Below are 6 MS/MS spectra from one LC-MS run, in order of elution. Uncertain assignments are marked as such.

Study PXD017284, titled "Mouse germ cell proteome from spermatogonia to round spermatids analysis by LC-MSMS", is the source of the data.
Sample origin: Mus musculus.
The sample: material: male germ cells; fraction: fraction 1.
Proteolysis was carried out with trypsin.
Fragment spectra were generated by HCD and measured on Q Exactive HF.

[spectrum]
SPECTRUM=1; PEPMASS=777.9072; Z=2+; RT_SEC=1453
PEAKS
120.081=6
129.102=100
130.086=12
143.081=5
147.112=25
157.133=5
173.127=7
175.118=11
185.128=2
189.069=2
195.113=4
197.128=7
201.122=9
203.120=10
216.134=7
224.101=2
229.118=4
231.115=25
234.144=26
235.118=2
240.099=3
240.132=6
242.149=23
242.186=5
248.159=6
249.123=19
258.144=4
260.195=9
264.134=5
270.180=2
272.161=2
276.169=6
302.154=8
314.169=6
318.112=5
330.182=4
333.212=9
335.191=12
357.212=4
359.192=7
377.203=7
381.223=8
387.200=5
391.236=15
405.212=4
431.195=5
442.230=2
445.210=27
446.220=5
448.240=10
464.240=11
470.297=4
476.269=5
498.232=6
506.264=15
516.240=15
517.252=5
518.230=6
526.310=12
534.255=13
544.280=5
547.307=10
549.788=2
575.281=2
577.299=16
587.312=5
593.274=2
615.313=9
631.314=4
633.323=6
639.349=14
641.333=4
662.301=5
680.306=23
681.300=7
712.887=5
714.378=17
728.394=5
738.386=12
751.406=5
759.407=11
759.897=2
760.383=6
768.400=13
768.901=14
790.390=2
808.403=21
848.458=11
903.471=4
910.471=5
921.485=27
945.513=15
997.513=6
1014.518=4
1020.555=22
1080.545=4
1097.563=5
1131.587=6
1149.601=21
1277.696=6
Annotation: 147.112: y1 +K | 234.144: y2 +S | 335.191: y3 +T | 464.240: y4 +E | 593.274: y5 +E | 680.306: y6 +S | 808.403: y7 +K | 921.485: y8 +L | 1020.555: y9 +V | 1149.601: y10 +E | 1277.696: y11 +K | 639.349: y11++ | 712.887: y12++ +F | 405.212: b3 +EFK | 534.255: b4 +E | 633.323: b5 +V | 129.102: y1-H2O | 130.086: y1-NH3 | 216.134: y2-H2O | 446.220: y4-H2O | 662.301: y6-H2O | 790.390: y7-H2O | 903.471: y8-H2O | 1131.587: y10-H2O | 387.200: b3-H2O | 516.240: b4-H2O | 615.313: b5-H2O | 728.394: b6-H2O | 249.123: a2 | 768.400: precursor-H2O++ | 357.212: internal KEV | 470.297: internal KEVL | 120.081: immonium F | 768.901: precursor-H2O++ isotope
Possible identities:
1. EFKEVLKSEETSK picked at isotope +1 0.99
Bond coverage: 12 of 12
Organism: Mus musculus
Neutral mass: 1553.800 Da (M+1 peak)
Order taken from the database: none

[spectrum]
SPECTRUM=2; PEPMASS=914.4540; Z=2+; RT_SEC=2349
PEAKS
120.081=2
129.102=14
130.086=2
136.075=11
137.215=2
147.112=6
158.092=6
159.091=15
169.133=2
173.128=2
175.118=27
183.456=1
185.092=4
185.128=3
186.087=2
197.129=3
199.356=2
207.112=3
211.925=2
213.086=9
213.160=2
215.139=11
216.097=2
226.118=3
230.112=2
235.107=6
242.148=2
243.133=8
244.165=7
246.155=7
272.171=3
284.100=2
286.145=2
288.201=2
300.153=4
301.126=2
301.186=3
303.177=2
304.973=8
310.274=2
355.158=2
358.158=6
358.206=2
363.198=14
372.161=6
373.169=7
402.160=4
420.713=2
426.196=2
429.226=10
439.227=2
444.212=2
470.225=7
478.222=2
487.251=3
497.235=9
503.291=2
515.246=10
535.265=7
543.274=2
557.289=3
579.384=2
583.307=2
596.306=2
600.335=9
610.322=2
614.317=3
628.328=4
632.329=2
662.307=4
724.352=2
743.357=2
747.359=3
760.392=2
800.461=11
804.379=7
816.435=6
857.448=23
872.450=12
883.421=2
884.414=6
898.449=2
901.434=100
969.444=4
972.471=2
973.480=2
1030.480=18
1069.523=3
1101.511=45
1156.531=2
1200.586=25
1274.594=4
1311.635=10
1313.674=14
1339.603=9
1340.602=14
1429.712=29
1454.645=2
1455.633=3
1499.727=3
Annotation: 175.118: y1 +R | 246.155: y2 +A | 747.359: y7 | 804.379: y8 +G | 901.434: y9 +P | 1030.480: y10 +E | 1101.511: y11 +A | 1200.586: y12 +V | 1313.674: y13 +L | 1499.727: y15 +GE | 185.128: b2 +LA | 242.148: b3 +G | 515.246: b6 +SGE | 628.328: b7 +L | 158.092: y1-NH3 | 883.421: y9-H2O | 884.414: y9-NH3 | 497.235: b6-H2O | 610.322: b7-H2O | 487.251: a6 | 600.335: a7 | 185.092: internal PS | 213.160: internal LV | 215.139: internal EL-CO | 216.097: internal AGS | 243.133: internal EL | 300.153: internal GEL | 355.158: internal AEPG | 373.169: internal PSST | 426.196: internal PGPSS
Possible identities:
1. LAGSGELVAEPGPSSTEAR 0.99
Bond coverage: 12 of 18
Organism: Mus musculus
Neutral mass: 1826.893 Da
Termini: one end was not made by the enzyme
Order taken from the database: L1-A2, G5-E6, P13-E17

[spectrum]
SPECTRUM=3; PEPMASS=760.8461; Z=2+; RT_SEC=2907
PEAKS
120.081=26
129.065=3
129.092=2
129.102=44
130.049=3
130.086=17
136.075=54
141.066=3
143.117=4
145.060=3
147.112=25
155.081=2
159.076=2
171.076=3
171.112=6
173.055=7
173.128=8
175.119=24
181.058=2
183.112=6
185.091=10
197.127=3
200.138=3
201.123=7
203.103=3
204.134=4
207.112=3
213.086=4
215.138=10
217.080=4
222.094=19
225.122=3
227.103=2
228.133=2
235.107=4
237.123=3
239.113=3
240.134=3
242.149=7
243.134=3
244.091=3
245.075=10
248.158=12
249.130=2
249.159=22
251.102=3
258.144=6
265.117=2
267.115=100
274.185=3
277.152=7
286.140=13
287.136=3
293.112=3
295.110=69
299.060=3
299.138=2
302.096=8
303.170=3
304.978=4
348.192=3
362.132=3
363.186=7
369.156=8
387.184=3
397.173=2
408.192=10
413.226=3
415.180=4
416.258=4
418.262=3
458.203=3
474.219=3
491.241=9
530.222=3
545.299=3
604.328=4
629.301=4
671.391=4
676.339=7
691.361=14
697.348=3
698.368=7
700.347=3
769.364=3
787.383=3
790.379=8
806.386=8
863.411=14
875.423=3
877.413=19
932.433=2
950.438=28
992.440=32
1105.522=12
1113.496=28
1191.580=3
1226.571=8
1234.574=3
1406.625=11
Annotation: 147.112: y1 +K | 248.158: y2 +T | 363.186: y3 +D | 491.241: y4 +Q | 604.328: y5 +L | 691.361: y6 +S | 806.386: y7 +N(deam) | 863.411: y8 +G | 950.438: y9 +S | 1113.496: y10 +Y | 1226.571: y11 +I | 295.110: b2 +MY | 408.192: b3 +I | 129.102: y1-H2O | 130.086: y1-NH3 | 474.219: y4-NH3 | 932.433: y9-H2O | 267.115: a2 | 145.060: internal SG | 173.055: internal GN(deam) | 173.128: internal SL-CO | 183.112: internal SL-H2O | 201.123: internal SL | 217.080: internal DT | 242.149: internal LQ | 244.091: internal QD | 249.159: internal YI-CO | 251.102: internal YS | 277.152: internal YI | 136.075: immonium Y
Possible identities:
1. MYIYSGN(deam)SLQDTK 0.99
Bond coverage: 11 of 12
Organism: Mus musculus
Neutral mass: 1519.678 Da
Order taken from the database: M1-Y2

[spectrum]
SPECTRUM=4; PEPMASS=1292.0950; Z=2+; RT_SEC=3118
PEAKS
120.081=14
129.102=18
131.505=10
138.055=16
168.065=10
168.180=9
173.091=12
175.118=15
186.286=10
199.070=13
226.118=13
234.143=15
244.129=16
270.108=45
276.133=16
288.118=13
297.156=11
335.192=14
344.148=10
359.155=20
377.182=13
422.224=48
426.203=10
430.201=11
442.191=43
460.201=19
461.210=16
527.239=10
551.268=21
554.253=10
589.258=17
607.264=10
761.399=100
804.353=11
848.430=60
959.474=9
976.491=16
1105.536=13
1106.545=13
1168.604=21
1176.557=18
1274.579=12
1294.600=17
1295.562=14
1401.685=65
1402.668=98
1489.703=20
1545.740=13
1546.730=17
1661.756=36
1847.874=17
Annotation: 234.143: y2 +SK | 335.192: y3 +T | 422.224: y4 +S | 551.268: y5 +E | 761.399: y7 +PL | 848.430: y8 +S | 976.491: y9 +Q | 1105.536: y10 +E | 1176.557: y11 +A | 1401.685: y13 +PQ | 1545.740: y15 +GS | 288.118: b3 +DTA | 359.155: b4 +A | 460.201: b5 +T | 607.264: b6 +F | 129.102: y1-H2O | 959.474: y9-NH3 | 199.070: b2-H2O | 270.108: b3-H2O | 442.191: b5-H2O | 589.258: b6-H2O | 804.353: b8-H2O | 173.091: internal TA | 226.118: internal PQ | 244.129: internal TAA | 276.133: internal FQ | 297.156: internal PQA | 377.182: internal TFQ | 554.253: internal PQAEQ | 120.081: immonium F | 1106.545: y10 isotope | 1546.730: y15 isotope
Possible identities:
1. DTAATFQSVDGSPQAEQSPLESTSK picked at isotope +2 0.55
2. DTAATFQSVDGSPQ(deam)AEQSPLESTSK picked at isotope +1 0.40
The 1 Da shift has two readings: isotope or deamidation.
Organism: Mus musculus
Neutral mass: 2582.175 Da (M+2 peak)

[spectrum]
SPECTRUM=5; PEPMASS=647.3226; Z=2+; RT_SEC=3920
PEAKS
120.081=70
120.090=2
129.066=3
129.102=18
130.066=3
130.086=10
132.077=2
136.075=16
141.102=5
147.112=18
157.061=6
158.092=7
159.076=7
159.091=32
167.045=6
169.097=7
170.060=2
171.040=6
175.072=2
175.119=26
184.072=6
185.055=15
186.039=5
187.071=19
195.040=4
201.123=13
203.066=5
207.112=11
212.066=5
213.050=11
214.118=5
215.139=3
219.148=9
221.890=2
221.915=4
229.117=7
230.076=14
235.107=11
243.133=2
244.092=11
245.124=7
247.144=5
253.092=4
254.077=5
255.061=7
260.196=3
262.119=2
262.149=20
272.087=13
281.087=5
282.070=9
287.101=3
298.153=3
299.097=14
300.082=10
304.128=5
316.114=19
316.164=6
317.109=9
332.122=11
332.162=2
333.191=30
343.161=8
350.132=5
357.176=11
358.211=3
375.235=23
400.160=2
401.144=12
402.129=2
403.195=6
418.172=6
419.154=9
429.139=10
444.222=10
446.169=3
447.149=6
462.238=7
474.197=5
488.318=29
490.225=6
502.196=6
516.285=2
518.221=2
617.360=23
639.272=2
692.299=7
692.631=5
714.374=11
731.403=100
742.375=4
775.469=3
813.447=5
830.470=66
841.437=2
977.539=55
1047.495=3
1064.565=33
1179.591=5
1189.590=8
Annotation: 175.119: y1 +R | 262.149: y2 +S | 375.235: y3 +I | 488.318: y4 +I | 617.360: y5 +E | 731.403: y6 +N | 830.470: y7 +V | 977.539: y8 +F | 1064.565: y9 +S | 1179.591: y10 +N(deam) | 230.076: b2 +NN(deam) | 317.109: b3 +S | 158.092: y1-NH3 | 245.124: y2-NH3 | 358.211: y3-NH3 | 714.374: y6-NH3 | 813.447: y7-NH3 | 212.066: b2-H2O | 213.050: b2-NH3 | 299.097: b3-H2O | 300.082: b3-NH3 | 446.169: b4-H2O | 447.149: b4-NH3 | 175.072: internal N(deam)S-CO | 185.055: internal N(deam)S-H2O | 201.123: internal IS | 203.066: internal N(deam)S | 207.112: internal SF-CO | 214.118: internal VN | 215.139: internal EI-CO | 219.148: internal FV-CO | 235.107: internal SF | 243.133: internal EI | 244.092: internal NE | 247.144: internal FV | 332.122: internal N(deam)SF-H2O | 343.161: internal VNE | 350.132: internal N(deam)SF | 357.176: internal NEI | 490.225: internal FVNE | 120.081: immonium F
Possible identities:
1. NN(deam)SFVNEIISR 0.75
2. N(deam)NSFVNEIISR 0.25
The site of the modification is ambiguous.
Organism: Mus musculus
Neutral mass: 1292.631 Da

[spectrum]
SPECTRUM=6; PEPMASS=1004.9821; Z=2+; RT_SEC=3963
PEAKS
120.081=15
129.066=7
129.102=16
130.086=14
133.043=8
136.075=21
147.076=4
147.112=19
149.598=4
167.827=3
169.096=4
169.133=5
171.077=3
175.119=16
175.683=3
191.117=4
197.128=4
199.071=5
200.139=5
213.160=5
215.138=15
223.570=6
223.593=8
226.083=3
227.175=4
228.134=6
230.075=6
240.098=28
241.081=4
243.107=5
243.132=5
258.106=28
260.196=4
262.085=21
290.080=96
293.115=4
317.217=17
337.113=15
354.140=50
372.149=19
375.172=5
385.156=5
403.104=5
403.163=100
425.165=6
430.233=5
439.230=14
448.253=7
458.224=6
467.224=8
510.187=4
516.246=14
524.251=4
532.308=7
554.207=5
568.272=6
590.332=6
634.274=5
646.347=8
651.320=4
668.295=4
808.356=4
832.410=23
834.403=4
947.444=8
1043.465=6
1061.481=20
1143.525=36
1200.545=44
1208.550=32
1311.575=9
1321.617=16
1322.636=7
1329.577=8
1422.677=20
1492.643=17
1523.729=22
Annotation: 147.112: y1 +K | 260.196: y2 +L | 317.217: y3 +G | 532.308: y5 +SQ | 646.347: y6 +N | 832.410: y8 +GE | 947.444: y9 +D | 1061.481: y10 +N | 1208.550: y11 +F | 1321.617: y12 +L | 1422.677: y13 +T | 1523.729: y14 +T | 258.106: b2 +EQ | 372.149: b3 +N | 129.102: y1-H2O | 130.086: y1-NH3 | 1043.465: y10-H2O | 240.098: b2-H2O | 241.081: b2-NH3 | 354.140: b3-H2O | 467.224: b4-H2O | 568.272: b5-H2O | 120.081: immonium F
Possible identities:
1. EQNLTTLFNDGENSQGLK picked at isotope +1 0.99
Bond coverage: 14 of 17
Organism: Mus musculus
Neutral mass: 2007.950 Da (M+1 peak)
Order taken from the database: E1-Q2, G11-E12, S14-Q15